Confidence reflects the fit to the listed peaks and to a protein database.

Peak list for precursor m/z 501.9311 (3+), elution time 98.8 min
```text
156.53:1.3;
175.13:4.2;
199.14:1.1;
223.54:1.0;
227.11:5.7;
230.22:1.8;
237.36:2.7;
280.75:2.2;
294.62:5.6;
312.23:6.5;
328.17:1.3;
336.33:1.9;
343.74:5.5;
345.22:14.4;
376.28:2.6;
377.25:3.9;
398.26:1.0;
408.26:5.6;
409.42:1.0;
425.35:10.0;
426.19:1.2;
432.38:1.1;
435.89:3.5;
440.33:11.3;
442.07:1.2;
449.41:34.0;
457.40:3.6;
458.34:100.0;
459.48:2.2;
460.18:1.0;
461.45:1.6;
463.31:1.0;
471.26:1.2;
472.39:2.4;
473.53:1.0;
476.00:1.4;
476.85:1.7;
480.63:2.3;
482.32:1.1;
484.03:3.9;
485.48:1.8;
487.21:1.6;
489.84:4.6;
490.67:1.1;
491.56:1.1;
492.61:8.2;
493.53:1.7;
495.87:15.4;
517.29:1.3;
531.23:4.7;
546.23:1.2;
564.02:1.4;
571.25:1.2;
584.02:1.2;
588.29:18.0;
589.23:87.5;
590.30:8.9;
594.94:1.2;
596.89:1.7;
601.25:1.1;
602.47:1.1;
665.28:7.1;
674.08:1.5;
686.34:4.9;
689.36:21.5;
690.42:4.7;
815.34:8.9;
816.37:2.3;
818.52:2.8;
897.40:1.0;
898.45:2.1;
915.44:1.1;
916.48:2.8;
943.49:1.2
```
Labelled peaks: 175.13 is y1+ | 294.62 is y4++ | 312.23 is y2+ | 345.22 is y5++ | 377.25 is b1+ | 425.35 is y3+ | 426.19 is y3+ 13C | 449.41 is y7-H2O++ | 458.34 is y7++ | 495.87 is precursor-H2O+++ | 531.23 is b7-H2O++ | 588.29 is y4+ | 589.23 is b3+ | 590.30 is b3+ 13C | 665.28 is b9++ | 686.34 is b4+ | 689.36 is y5+ | 690.42 is y5+ 13C | 815.34 is b5+ | 816.37 is b5+ 13C | 818.52 is y6+ | 916.48 is b6+
Putative peptide: [TMT6plex]-FPDPETYLHR
Confidence in the match: firm
Chemical formula: C67[13C]4H103N16[15N]O19
Calculated mass: 1502.7721 Da
Precursor mass error: -0.4 ppm
Intensity explained: 76%
Backbone bonds with an ion: 8 of 9
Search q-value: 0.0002
Protein's organism: Paratrimastix pyriformis
Order taken from the database: P2-D3

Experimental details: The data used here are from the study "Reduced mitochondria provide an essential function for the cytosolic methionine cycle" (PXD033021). Taxon: Paratrimastix pyriformis. Proteolytic enzyme: trypsin. Instrument = Orbitrap Fusion; fragmentation = CID. Expect fragment mass errors of up to 0.5 m/z.